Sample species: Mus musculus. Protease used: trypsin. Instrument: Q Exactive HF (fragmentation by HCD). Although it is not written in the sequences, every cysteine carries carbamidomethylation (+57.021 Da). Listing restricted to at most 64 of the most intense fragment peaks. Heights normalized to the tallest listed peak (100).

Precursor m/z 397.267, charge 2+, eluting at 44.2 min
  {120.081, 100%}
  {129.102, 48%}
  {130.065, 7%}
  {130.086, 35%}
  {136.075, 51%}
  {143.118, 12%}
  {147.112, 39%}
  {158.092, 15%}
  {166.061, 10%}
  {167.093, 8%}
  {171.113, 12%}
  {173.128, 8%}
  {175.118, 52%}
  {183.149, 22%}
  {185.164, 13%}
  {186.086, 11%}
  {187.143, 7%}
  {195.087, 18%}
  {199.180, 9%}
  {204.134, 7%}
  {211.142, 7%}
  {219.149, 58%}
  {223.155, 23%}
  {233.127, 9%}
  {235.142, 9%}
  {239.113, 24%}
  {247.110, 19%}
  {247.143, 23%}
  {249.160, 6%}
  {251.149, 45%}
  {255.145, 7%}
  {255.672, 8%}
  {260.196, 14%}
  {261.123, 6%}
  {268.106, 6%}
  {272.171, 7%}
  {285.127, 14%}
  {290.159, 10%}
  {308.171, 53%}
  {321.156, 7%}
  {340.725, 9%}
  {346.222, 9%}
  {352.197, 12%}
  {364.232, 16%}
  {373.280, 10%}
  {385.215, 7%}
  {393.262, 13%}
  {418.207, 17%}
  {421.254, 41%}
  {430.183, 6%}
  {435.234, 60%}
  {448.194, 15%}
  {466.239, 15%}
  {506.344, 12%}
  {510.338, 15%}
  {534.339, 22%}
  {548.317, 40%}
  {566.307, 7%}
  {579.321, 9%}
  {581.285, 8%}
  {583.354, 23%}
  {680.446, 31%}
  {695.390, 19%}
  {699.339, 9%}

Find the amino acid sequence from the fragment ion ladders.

The neutral mass calculated from the precursor m/z 397.267 and charge 2+ is 792.519 Da.

y ladder, starting at 19.018 for water plus a proton, read from the C-terminus:
y1 147.112: +128.094 = K
y2 260.196: +113.084 = L/I
y3 373.280: +113.084 = L/I
y4 510.338: +137.058 = H
y6 680.446: +170.108 = a mass that would fit A + V, or G + L/I
Subtract the last y ion from the whole peptide (MH+): 113.08 = L/I

b ladder as read from the N-terminus, with a proton (1.007) as the base:
b2 171.113: +170.106 = a mass that would fit A + V, or G + L/I
b4 421.254: +250.141 = a mass that would fit H + L/I
b5 534.339: +113.085 = L/I
Going from the last b ion to the whole peptide (MH+ minus water): 241.18 = a mass that would fit K + L/I

b 171.113 plus y 680.446 differs from the neutral mass plus two protons by 57.02 = G
b 171.113 plus y 510.338 differs from the neutral mass plus two protons by 113.08 = L/I

The match is the peptide LGLHLLK. Its calculated mass is 792.522 Da. Caveat: nothing in these steps tells L from I.

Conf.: 99%
Peak labels: y1 (147.112) | y2 (260.196) | y3 (373.280) | y4 (510.338) | y4(2+) (255.672) | y6 (680.446) | y6(2+) (340.725) | b2 (171.113) | b4 (421.254) | b5 (534.339) | y1-18 (129.102) | y1-17 (130.086) | a2 (143.118) | a4 (393.262) | a5 (506.344)